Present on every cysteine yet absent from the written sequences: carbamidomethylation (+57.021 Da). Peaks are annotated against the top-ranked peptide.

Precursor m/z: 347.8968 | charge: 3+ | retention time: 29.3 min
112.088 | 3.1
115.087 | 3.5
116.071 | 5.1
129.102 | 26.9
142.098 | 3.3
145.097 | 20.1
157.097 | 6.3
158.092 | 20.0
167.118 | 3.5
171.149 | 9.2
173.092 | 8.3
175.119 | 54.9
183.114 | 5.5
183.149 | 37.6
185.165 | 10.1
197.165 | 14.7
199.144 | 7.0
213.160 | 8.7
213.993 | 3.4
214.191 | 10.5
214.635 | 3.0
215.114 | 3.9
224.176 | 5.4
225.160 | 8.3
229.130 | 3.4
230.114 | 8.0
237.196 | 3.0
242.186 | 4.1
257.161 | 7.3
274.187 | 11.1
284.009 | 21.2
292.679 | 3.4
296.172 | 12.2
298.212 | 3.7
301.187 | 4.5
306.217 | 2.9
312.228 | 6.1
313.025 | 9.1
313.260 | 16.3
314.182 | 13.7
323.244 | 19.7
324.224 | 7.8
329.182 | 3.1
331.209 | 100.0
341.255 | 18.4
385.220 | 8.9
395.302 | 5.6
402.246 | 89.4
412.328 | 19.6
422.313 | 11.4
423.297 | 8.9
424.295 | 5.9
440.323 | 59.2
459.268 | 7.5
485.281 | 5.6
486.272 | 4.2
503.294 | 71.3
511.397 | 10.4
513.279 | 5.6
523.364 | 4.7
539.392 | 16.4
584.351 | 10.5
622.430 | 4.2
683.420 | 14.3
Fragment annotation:
mz,ion
175.119,y1+ +R
274.187,y2+ +V
331.209,y3+ +G
402.246,y4+ +A
503.294,y5+ +T
242.186,b2+ +KI
341.255,b3+ +V
440.323,b4+ +V
539.392,b5+ +V
158.092,y1-NH3+
257.161,y2-NH3+
314.182,y3-NH3+
385.220,y4-NH3+
485.281,y5-H2O+
486.272,y5-NH3+
584.351,y6-H2O+
292.679,y6-H2O++
683.420,y7-H2O+
224.176,b2-H2O+
225.160,b2-NH3+
323.244,b3-H2O+
422.313,b4-H2O+
423.297,b4-NH3+
622.430,b6-H2O+
214.191,a2+
313.260,a3+
412.328,a4+
511.397,a5+
129.102,int. GV-CO
145.097,int. TA-CO
157.097,int. GV
171.149,int. VV-CO
173.092,int. TA
185.165,int. IV-CO
199.144,int. VV
213.160,int. IV
230.114,int. TAG
298.212,int. VVV
312.228,int. IVV
329.182,int. VTAG
112.088,R-NH3 immonium
Call: KIVVVTAGVR [0.99]
Matched intensity: 81%; Cleavages seen: 8 of 9; Protein match: L-lactate dehydrogenase B chain (LDHB, P07195); Organism: Homo sapiens; Observed mass: 1040.669 Da; Residues the ladder does not order: K1-I2

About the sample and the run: Species: Homo sapiens. Fragmentation used: HCD.